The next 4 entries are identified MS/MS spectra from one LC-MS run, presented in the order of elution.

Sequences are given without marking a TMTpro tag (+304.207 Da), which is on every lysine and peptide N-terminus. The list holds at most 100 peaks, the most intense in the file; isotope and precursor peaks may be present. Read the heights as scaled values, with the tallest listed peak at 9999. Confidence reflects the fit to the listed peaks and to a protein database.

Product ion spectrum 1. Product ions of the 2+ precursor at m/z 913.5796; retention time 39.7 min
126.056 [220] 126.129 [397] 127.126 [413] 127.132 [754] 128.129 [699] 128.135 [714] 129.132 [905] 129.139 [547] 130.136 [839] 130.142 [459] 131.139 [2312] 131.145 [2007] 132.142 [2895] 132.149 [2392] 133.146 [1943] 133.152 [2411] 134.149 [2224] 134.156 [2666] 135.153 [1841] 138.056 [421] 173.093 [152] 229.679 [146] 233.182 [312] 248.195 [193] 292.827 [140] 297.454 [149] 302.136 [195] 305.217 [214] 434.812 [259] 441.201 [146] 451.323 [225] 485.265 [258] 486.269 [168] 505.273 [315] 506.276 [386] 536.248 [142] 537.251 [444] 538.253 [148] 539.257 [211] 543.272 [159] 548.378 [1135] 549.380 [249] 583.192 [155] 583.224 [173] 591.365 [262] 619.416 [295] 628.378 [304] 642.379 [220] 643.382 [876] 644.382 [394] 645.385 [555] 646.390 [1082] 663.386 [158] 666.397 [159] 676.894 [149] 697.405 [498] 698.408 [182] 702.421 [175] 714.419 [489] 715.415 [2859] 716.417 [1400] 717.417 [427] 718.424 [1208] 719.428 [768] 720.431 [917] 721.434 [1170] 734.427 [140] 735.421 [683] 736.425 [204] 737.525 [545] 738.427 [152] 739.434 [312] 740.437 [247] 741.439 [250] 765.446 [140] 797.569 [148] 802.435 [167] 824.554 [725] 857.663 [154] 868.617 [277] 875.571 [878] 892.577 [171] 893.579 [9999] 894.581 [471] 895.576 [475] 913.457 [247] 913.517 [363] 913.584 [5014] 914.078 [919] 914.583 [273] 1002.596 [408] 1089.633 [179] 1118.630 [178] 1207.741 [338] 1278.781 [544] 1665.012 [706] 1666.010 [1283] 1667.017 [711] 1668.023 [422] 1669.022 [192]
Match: KSPGTQAPK, 90%
Theoretical neutral mass: 1825.1243 Da; Backbone bonds with an ion: 5 of 8; From protein: Nucleolar and coiled-body phosphoprotein 1 (Nolc1, E9Q5C9)
Fragment assignments: p++ at 913.584, tag reporter at 132.142, tag reporter at 134.156, tag reporter at 133.152, tag reporter at 132.149, tag reporter at 131.139, tag reporter at 134.149, tag reporter at 131.145, tag reporter at 133.146, tag reporter at 135.153, y2 at 548.378, p++ isotope at 914.078, tag reporter at 129.132, tag reporter at 130.136, tag reporter at 127.132, b2 at 824.554, tag reporter at 128.135, tag reporter at 128.129, tag reporter at 129.139, b1 at 737.525, b7 at 1278.781, tag reporter at 130.142, tag reporter at 127.126, y7 at 1002.596, tag reporter at 126.129, b6 at 1207.741, y3 at 619.416, p++ 2nd isotope at 914.583, y2 isotope at 549.380, y1 at 451.323, whole tag at 305.217, y8 at 1089.633

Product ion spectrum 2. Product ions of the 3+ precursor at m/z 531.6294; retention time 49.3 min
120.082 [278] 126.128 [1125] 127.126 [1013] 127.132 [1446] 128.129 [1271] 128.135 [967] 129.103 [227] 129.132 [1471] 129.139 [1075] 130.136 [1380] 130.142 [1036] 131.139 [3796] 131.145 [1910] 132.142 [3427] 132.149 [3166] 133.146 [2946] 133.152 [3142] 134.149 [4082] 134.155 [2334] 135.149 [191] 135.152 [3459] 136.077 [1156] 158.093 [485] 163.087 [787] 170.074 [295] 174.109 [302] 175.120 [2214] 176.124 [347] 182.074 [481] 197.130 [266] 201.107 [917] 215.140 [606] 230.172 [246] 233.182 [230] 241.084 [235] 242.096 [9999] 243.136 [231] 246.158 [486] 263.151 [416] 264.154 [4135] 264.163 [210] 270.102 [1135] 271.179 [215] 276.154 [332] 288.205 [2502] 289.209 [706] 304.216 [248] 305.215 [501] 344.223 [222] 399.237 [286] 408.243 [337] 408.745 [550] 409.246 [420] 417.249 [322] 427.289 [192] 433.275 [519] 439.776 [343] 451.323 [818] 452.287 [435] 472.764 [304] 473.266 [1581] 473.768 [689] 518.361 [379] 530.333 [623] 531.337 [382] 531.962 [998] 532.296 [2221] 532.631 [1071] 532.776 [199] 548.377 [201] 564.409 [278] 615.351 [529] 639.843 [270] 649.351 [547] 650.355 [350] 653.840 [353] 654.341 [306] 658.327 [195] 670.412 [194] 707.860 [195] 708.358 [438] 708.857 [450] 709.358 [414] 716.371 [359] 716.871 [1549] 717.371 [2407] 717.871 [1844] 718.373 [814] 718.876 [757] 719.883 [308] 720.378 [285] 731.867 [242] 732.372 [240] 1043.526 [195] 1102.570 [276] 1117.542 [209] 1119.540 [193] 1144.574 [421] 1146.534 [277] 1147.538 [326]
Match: QTDEERLELR, 99%
Theoretical neutral mass: 1591.8490 Da; Backbone bonds with an ion: 6 of 9; From protein: Phosphatase and actin regulator 1 (Phactr1, Q2M3X8)
Fragment assignments: tag reporter at 134.149, tag reporter at 131.139, tag reporter at 135.152, tag reporter at 132.142, tag reporter at 132.149, tag reporter at 133.152, tag reporter at 133.146, y2 at 288.205, tag reporter at 134.155, y1 at 175.120, tag reporter at 131.145, tag reporter at 129.132, tag reporter at 127.132, tag reporter at 130.136, tag reporter at 128.129, tag reporter at 126.128, tag reporter at 129.139, tag reporter at 130.142, tag reporter at 127.126, tag reporter at 128.135, y2 isotope at 289.209, b3 at 649.351, b1 at 433.275, whole tag at 305.215, y1-NH3 at 158.093, b3 isotope at 650.355, y1 isotope at 176.124, y6++ at 408.243, y3 at 417.249, y7++ at 472.764, y3-H2O at 399.237, y2-NH3 at 271.179, tag reporter at 135.149

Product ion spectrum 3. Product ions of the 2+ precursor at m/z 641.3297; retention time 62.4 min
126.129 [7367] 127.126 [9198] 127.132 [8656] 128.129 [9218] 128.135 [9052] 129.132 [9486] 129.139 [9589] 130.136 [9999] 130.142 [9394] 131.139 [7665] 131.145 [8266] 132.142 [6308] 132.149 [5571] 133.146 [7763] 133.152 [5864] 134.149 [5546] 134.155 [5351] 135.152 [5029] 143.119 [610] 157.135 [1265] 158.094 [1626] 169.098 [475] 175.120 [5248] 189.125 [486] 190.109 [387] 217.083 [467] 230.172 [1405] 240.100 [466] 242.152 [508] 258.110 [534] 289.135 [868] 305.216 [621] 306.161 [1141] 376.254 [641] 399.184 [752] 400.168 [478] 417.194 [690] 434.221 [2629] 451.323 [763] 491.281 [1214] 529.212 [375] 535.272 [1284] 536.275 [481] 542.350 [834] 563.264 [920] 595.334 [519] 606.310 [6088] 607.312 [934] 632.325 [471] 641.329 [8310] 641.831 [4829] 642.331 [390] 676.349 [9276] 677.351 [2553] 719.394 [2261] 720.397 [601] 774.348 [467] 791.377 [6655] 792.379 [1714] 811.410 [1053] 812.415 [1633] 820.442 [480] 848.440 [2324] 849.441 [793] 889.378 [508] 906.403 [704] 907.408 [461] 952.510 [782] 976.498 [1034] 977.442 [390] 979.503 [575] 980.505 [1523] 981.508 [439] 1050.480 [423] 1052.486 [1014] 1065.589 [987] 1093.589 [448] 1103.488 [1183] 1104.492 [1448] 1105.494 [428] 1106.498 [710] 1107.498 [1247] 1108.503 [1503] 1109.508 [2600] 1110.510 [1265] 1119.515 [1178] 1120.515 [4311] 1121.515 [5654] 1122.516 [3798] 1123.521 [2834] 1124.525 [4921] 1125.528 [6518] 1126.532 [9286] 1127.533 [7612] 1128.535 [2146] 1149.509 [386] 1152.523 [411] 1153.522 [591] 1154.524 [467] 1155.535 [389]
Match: ADDIEQMR, 99%
Theoretical neutral mass: 1280.6355 Da; Backbone bonds with an ion: 7 of 7; From protein: TBC1 domain family member 9B (Tbc1d9b, Q5SVR0)
Fragment assignments: tag reporter at 130.136, tag reporter at 129.139, tag reporter at 129.132, tag reporter at 130.142, y5 at 676.349, tag reporter at 128.129, tag reporter at 127.126, tag reporter at 128.135, tag reporter at 127.132, p++ at 641.329, tag reporter at 131.145, tag reporter at 133.146, tag reporter at 131.139, tag reporter at 126.129, y6 at 791.377, tag reporter at 132.142, b3 at 606.310, tag reporter at 133.152, tag reporter at 132.149, tag reporter at 134.149, tag reporter at 134.155, y1 at 175.120, tag reporter at 135.152, p++ isotope at 641.831, y3 at 434.221, y5 isotope at 677.351, b5 at 848.440, b4 at 719.394, y6 isotope at 792.379, y1-NH3 at 158.094, b2 at 491.281, y2 at 306.161, b6 at 976.498, b3 isotope at 607.312, y4 at 563.264, y2-NH3 at 289.135, b5 isotope at 849.441, y7 at 906.403, y3-NH3 at 417.194, b1 at 376.254, whole tag at 305.216, b4 isotope at 720.397, y7-NH3 at 889.378, a5 at 820.442, p-H2O++ at 632.325, y6-NH3 at 774.348, y7 isotope at 907.408, p++ 2nd isotope at 642.331

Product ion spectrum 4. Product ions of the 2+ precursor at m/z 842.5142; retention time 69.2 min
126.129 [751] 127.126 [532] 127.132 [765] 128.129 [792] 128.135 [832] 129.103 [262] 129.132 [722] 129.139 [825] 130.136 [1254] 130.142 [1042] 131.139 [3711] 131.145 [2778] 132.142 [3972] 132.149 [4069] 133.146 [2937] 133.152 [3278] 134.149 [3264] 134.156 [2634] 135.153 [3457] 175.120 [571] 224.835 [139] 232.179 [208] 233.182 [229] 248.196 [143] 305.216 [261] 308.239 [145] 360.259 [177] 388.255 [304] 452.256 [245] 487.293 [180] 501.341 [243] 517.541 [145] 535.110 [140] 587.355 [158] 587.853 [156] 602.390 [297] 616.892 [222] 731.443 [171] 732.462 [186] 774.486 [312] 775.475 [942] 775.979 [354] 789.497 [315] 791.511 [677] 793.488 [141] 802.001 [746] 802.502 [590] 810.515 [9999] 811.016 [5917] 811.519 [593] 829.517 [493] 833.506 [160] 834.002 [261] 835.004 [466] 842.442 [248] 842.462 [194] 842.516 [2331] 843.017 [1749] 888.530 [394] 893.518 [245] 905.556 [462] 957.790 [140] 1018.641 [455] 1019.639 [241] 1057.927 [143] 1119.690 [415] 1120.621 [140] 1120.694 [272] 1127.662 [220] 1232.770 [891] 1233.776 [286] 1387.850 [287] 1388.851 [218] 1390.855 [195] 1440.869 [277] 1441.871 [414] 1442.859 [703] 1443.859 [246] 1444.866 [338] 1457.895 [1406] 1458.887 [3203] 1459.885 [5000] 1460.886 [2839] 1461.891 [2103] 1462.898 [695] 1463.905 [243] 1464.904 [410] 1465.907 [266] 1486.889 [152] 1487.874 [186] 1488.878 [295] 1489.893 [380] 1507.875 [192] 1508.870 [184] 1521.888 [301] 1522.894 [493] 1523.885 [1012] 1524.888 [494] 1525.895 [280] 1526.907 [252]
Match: M[Oxidation]LTINPSKR, 90%
Theoretical neutral mass: 1682.9999 Da; Backbone bonds with an ion: 6 of 8; From protein: Calcium/calmodulin-dependent protein kinase type II subunit alpha (Camk2a, P11798)
Fragment assignments: p-CH4SO++ at 810.515, p-CH4SO++ isotope at 811.016, tag reporter at 132.149, tag reporter at 132.142, tag reporter at 131.139, tag reporter at 135.153, tag reporter at 133.152, tag reporter at 134.149, tag reporter at 133.146, tag reporter at 131.145, tag reporter at 134.156, p++ at 842.516, p++ isotope at 843.017, tag reporter at 130.136, tag reporter at 130.142, y8 at 1232.770, tag reporter at 128.135, tag reporter at 129.139, tag reporter at 128.129, tag reporter at 127.132, tag reporter at 126.129, tag reporter at 129.132, y4 at 791.511, p-CH4SO++ 2nd isotope at 811.519, y1 at 175.120, tag reporter at 127.126, b5-CH4SO at 829.517, y5 at 905.556, y6 at 1018.641, y7 at 1119.690, y5-NH3 at 888.530, y4-NH3 at 774.486, b3-CH4SO at 602.390, y8 isotope at 1233.776, y7 isotope at 1120.694, p-NH3++ at 834.002, whole tag at 305.216, b1 at 452.256, b5 at 893.518, b2-CH4SO at 501.341, y6 isotope at 1019.639, y8++ at 616.892, p-H2O++ at 833.506

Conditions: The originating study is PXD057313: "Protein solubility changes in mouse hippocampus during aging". organism=Mus musculus. Experimental condition: run type: fraction series; material: hippocampus; fraction: 10. Protease used: trypsin. The fragmentation method was HCD, and the measurements were made on Orbitrap Exploris 480.